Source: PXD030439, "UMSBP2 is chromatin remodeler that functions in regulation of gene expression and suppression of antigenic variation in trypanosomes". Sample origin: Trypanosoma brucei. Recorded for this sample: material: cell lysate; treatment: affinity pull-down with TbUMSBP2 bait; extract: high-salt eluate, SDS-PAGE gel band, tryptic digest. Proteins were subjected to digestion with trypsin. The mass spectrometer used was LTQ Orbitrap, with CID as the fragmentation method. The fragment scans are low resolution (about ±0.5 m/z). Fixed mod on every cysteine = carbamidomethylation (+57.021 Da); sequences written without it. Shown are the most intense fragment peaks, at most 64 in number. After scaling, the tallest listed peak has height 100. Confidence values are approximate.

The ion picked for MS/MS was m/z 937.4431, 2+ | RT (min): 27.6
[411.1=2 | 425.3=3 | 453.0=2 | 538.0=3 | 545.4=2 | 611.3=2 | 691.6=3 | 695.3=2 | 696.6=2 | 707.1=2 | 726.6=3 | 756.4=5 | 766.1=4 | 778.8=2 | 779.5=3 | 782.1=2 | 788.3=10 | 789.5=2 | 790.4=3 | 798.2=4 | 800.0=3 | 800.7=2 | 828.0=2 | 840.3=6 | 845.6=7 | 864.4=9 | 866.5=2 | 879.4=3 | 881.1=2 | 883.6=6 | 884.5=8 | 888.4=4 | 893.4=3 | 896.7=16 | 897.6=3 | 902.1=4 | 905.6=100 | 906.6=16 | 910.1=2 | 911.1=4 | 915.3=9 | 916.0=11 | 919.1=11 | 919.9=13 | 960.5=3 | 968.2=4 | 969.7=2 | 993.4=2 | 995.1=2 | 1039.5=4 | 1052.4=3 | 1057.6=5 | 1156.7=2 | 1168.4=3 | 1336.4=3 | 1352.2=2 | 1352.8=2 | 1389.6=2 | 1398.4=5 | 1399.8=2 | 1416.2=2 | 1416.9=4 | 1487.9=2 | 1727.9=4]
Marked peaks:
- y8, 906.6
- y9, 1057.6
- y10, 1156.7
- y14^2, 788.3
- y15^2, 845.6
- b16, 1727.9
- y9-18, 1039.5
Match: LADESTTVESLM[+15.9949]TPVDK with a sodium ion in place of a proton (+21.982 Da) (unlocalised), probability 90%
From protein: Inosine-5'-monophosphate dehydrogenase (Tb05.1P6.110, Q57ZS7)
Position in protein: 152-168